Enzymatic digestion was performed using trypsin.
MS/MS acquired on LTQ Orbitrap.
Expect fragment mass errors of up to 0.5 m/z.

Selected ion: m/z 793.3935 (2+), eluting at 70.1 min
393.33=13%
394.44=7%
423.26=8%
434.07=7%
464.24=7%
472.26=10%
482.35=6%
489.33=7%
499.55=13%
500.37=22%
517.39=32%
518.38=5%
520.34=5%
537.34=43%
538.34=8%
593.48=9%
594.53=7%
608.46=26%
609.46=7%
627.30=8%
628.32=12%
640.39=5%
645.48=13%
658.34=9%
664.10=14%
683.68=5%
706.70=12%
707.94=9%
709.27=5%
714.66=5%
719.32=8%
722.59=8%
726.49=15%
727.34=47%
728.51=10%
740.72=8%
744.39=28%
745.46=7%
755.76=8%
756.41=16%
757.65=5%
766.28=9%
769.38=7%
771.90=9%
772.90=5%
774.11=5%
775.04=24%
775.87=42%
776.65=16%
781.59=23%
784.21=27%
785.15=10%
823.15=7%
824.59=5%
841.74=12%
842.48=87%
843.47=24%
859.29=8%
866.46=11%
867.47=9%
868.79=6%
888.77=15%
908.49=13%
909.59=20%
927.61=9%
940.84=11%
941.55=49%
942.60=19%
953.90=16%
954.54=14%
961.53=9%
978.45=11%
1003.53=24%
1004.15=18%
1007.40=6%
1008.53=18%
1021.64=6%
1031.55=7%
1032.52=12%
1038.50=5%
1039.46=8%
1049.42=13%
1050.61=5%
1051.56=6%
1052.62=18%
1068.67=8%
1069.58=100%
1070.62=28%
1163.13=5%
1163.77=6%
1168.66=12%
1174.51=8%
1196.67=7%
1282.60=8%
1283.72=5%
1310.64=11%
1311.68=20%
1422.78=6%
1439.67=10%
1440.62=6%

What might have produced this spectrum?
- SSENVQVDLANFEK[+6.0201]	99%

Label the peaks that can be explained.
a5+: 489.33
b5+: 517.39
b5+ isotope: 518.38
b6-H2O+: 627.30
b6-NH3+: 628.32
y6+ or b7-NH3+: 727.34
b7+: 744.39
b7+ isotope: 745.46
y7-H2O+: 824.59
y7+: 842.48
y7+ isotope: 843.47
b8+: 859.29
y8+: 941.55
y8+ isotope: 942.60
b9-H2O+: 954.54
y9-H2O+: 1051.56
y9-NH3+: 1052.62
y9+: 1069.58
y9+ isotope: 1070.62
y10+: 1168.66
y11+: 1282.60
y11+ isotope: 1283.72

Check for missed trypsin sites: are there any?
No missed sites.

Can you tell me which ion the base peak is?
The signal at m/z 1069.58 corresponds to y9+, namely the last 9 residues (QVDLANFEK), charge 1+.

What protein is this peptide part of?
5'-3' exoribonuclease 1 (XRN1, P22147), residues 1329 to 1342.